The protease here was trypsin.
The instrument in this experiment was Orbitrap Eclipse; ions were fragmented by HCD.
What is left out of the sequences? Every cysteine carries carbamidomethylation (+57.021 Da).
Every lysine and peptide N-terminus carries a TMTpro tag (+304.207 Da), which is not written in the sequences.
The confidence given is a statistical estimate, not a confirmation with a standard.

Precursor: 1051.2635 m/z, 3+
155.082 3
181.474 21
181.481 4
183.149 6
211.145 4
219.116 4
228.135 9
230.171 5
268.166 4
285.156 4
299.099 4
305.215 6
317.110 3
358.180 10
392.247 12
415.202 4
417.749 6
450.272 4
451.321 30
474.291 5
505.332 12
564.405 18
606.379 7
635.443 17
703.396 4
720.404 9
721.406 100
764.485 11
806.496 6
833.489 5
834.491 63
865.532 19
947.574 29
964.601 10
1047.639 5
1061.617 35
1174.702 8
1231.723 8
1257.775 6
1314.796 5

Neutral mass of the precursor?
The neutral mass is 3150.769 Da, from (m/z − 1.00728) × 3.

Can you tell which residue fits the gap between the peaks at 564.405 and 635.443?
Between the peaks lies a gap of 71.038, matching alanine (A), for which the residue mass is 71.037.

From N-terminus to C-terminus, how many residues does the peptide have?
Number of residues: 25.

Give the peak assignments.
y1 451.321, y2 564.405, y3 635.443, y4 764.485, y5 865.532, y6 964.601, b1 392.247, b2 505.332, b3 606.379, b4 721.406, b5 834.491, b6 947.574, b7 1061.617, b8 1174.702, b9 1231.723, y6-NH3++ 474.291, y7-CH4SO 1047.639, y9-CH4SO 1257.775, y10-CH4SO 1314.796, b4-H2O 703.396, a5 806.496, GP internal 155.082, PL-CO internal 183.149, PL internal 211.145, IN internal 228.135, LGP internal 268.166, NIG internal 285.156, GGSD internal 317.110, PLM(ox) internal 358.180, GPLM(ox) internal 415.202, intact tag 305.215

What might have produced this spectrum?
SITDIINIGIGGSDLGPLM(ox)VTEALK - good; SITDIINIGIGGSDLGP(ox)LMVTEALK - speculative
The site of the modification is ambiguous.

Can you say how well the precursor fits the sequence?
Theoretical m/z = 1051.2642, thus error = -0.6 ppm.